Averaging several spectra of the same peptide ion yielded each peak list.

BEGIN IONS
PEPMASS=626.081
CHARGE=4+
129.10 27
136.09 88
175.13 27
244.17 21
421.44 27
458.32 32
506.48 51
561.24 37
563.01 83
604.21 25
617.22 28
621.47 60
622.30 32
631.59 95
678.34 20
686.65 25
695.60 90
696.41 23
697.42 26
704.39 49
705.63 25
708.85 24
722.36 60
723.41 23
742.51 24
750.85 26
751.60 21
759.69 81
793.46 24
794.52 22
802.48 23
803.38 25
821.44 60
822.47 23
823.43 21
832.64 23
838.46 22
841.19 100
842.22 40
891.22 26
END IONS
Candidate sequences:
* RDN[+0.9840]AYTVYQQHLASRPVNVLR, 0.99
Elemental formula: C109H173N35O33
Matched intensity: 70%
Backbone bonds with an ion: 10 of 20
From protein: Ferredoxin-dependent glutamate synthase, chloroplastic (GLSF, P23225)
Residues: 916-936
Organism: Zea mays
Fragment assignments: [(841.19, "y14^2+"), (631.59, "y11^2+"), (695.60, "y12^2+"), (136.09, "Y immonium"), (563.01, "y10^2+"), (759.69, "y13^2+"), (821.44, "b7"), (722.36, "b6"), (506.48, "y9^2+"), (704.39, "b6-18"), (561.24, "y14^3+"), (458.32, "b4"), (129.10, "a1"), (421.44, "y11^3+"), (175.13, "y1"), (697.42, "y6"), (604.21, "b5-17"), (686.65, "y12-18^2+"), (803.38, "b7-18"), (793.46, "a7"), (723.41, "b6 M+1"), (822.47, "b7 M+1"), (244.17, "a2")]

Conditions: Material from Zea mays was analysed. Peptides were fragmented with HCD. Fragments were measured at unit resolution, so match them within 0.5 m/z.